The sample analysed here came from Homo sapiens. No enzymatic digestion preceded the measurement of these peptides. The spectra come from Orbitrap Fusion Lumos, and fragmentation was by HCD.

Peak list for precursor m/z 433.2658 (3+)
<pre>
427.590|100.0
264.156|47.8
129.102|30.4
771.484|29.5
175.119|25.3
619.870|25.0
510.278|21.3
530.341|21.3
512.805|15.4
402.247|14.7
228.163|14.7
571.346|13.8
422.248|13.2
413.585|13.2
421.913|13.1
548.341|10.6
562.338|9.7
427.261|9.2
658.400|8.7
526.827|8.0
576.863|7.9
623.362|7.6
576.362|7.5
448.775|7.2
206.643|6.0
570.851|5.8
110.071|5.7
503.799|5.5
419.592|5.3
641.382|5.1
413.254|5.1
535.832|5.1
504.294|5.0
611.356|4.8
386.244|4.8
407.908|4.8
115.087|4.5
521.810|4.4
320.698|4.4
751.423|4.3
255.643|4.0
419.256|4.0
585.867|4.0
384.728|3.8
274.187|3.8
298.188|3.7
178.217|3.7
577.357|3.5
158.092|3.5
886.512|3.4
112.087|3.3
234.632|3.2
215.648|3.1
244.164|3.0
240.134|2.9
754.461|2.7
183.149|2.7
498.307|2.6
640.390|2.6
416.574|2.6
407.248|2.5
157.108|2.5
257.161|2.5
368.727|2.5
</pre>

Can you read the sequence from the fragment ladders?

Precursor at m/z 433.2658 and 3+, hence neutral mass 1296.776 Da.

For the y series, read from the C-terminus and start from water plus a proton (19.018):
y1 175.119: +156.101 = R
y2 274.187: +99.068 = V
y3 402.247: +128.060 = Q
y4 530.341: +128.094 = K
y5 658.400: +128.059 = Q
y6 771.484: +113.084 = L/I
y7 886.512: +115.028 = D
From the final y ion to the full peptide (MH+): 411.27 = an unassigned stretch

So far the sequence reads <411.27>DLQKQVR, with masses in place of the unread parts. Mass does not tell L from I, so L stands for either.

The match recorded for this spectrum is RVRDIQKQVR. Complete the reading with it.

Gap 411.27 -> RVR (411.271)
Calculated mass 1296.774 Da; observed 1296.776 Da.

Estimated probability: 99%
Marked peaks:
ion	m/z
y1	175.119
y2	274.187
y3	402.247
y4	530.341
y5	658.400
y6	771.484
y6++	386.244
y7	886.512
y8++	521.810
y9++	571.346
b3++	206.643
b4++	264.156
b5	640.390
b5++	320.698
b6++	384.728
b7++	448.775
b8++	512.805
b9++	562.338
y1-H2O	157.108
y1-NH3	158.092
y2-NH3	257.161
y6-NH3	754.461
b4-NH3	510.278
b4-NH3++	255.643
b5-NH3	623.362
b6-NH3	751.423
b8-H2O++	503.799
b8-NH3++	504.294
p-H2O+++	427.261
p-NH3+++	427.590
int IQKQ	498.307
imm R-NH3	112.087